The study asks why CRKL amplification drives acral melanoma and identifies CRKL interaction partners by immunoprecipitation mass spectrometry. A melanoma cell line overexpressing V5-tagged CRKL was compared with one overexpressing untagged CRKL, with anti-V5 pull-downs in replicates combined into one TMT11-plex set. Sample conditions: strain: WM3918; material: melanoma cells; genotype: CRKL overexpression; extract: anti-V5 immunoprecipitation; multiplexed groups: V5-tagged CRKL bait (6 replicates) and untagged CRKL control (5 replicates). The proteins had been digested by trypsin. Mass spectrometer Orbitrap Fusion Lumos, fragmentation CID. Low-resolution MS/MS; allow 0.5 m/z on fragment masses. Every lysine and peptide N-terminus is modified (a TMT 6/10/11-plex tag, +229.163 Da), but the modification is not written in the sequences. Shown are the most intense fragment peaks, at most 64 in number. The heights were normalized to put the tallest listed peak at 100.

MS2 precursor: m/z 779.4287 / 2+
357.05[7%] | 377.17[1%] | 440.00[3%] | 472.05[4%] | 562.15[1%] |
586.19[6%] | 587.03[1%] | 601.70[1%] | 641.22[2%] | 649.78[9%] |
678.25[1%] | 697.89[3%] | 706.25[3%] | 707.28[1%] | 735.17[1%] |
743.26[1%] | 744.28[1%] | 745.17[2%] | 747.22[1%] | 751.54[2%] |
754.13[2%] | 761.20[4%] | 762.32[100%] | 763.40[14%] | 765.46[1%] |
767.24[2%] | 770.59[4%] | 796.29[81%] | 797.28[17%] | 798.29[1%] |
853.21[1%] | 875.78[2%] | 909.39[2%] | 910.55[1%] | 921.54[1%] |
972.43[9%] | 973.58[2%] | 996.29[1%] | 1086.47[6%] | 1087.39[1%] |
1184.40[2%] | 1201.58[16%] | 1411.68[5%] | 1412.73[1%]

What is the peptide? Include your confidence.
FANSLPINDPLQ
Match probability: 0.99

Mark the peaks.
357.05 = y3 | 472.05 = y4 | 586.19 = y5 | 587.03 = y5 iso1 | 745.17 = b5-NH3 | 762.32 = b5 | 763.40 = b5 iso1 | 796.29 = y7 | 797.28 = y7 iso1 | 909.39 = y8 | 910.55 = y8 iso1 | 972.43 = b7 | 973.58 = b7 iso1 | 1086.47 = b8 | 1087.39 = b8 iso1 | 1201.58 = b9 | 1411.68 = b11 | 1412.73 = b11 iso1